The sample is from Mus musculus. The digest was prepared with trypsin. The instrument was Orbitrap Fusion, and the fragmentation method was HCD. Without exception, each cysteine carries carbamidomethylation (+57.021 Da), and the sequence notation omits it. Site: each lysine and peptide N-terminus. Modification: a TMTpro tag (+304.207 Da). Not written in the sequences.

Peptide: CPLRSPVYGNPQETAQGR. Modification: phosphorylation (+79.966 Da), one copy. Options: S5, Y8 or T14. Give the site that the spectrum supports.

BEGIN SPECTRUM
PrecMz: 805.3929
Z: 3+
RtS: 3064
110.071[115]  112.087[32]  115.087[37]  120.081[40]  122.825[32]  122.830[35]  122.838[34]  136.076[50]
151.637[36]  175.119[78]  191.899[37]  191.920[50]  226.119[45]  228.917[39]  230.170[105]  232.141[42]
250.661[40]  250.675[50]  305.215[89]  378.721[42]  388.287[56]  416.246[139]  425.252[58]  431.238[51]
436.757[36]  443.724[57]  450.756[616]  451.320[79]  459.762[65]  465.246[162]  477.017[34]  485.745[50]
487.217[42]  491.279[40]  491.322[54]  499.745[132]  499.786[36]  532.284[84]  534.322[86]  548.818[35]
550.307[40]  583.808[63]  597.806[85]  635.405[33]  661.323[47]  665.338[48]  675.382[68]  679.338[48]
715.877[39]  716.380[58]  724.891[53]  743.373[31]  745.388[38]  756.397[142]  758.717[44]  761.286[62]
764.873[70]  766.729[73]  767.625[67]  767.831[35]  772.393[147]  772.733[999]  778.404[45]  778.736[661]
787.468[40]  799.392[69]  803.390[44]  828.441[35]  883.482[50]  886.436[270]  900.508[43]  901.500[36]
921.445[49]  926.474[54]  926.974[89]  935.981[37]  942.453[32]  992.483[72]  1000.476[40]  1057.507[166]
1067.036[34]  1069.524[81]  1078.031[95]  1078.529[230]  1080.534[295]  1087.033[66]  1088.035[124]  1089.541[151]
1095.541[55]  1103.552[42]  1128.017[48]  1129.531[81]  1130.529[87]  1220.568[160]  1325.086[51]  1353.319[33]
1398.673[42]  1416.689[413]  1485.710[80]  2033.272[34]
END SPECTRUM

Modification at S5 explains b5^2 at 499.745, y11 at 1220.568 and y13 at 1416.689; modification at Y8 does not. The site that agrees with y8 at 886.436, y10 at 1057.507 and y13 at 1416.689 is S5 and not T14. The peptide is CPLRS[Phospho]PVYGNPQETAQGR, with the modification on S5.

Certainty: 99%
Peak identities:
m/z 175.119: y1
m/z 232.141: y2
m/z 431.238: y4
m/z 532.284: y5
m/z 661.323: y6
m/z 886.436: y8
m/z 443.724: y8^2
m/z 1000.476: y9
m/z 1057.507: y10
m/z 1220.568: y11
m/z 1416.689: y13
m/z 465.246: b1
m/z 675.382: b3
m/z 416.246: b4^2
m/z 499.745: b5^2
m/z 1095.541: b6
m/z 597.806: b7^2
m/z 679.338: b8^2
m/z 764.873: b10^2
m/z 1398.673: y13-18
m/z 1485.710: y14-98
m/z 926.474: y17-98^2
m/z 900.508: b5-98
m/z 450.756: b5-98^2
m/z 548.818: b7-98^2
m/z 715.877: b10-98^2
m/z 828.441: b12-98^2
m/z 772.733: precursor-98^3
m/z 799.392: precursor-18^3
m/z 226.119: int(PQ)
m/z 112.087: Imm-R-17
m/z 136.076: Imm-Y
m/z 305.215: cleaved tag
m/z 716.380: b10-98^2 13C
m/z 926.974: y17-98^2 13C